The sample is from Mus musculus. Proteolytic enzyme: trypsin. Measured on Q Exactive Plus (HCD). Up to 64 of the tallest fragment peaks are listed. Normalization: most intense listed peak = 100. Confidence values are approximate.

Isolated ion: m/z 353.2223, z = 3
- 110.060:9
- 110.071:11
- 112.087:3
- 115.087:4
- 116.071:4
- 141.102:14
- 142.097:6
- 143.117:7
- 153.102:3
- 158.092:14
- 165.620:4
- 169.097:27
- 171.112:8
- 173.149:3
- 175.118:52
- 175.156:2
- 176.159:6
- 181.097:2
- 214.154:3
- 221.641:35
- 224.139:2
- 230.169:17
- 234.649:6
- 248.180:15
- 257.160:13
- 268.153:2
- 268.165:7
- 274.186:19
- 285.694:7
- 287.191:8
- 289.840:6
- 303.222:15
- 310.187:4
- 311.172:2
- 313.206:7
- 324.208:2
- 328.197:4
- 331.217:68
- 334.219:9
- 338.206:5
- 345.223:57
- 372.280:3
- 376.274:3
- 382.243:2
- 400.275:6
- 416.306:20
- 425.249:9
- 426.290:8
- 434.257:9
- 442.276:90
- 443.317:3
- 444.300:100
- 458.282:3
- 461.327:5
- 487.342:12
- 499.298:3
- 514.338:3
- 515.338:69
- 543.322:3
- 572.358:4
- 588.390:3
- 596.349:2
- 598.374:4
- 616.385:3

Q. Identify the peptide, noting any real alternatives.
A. [TMT6plex]-TLATPAVR 99%

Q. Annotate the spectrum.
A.
444.300,b2
442.276,y4
515.338,b3
331.217,b1
345.223,y3
175.118,y1
221.641,y4++
169.097,internal PA
416.306,a2
274.186,y2
230.169,tag ion
303.222,a1
158.092,y1-NH3
141.102,internal PA-CO
257.160,y2-NH3
487.342,a3
425.249,y4-NH3
171.112,internal AV
426.290,b2-H2O
268.165,internal PAV
143.117,internal AV-CO
328.197,y3-NH3
598.374,b4-H2O
616.385,b4
543.322,y5
588.390,a4
112.087,R-NH3 immonium
596.349,y6-H2O

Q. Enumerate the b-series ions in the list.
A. b1, b2, b3 and b4.

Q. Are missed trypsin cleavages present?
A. None were missed.

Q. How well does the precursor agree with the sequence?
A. Calculation gives m/z 353.2238, hence an error of -4.1 ppm.

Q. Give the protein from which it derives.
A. Lipoamide acyltransferase component of branched-chain alpha-keto acid dehydrogenase complex, mitochondrial (Dbt, P53395), residues 171 to 178.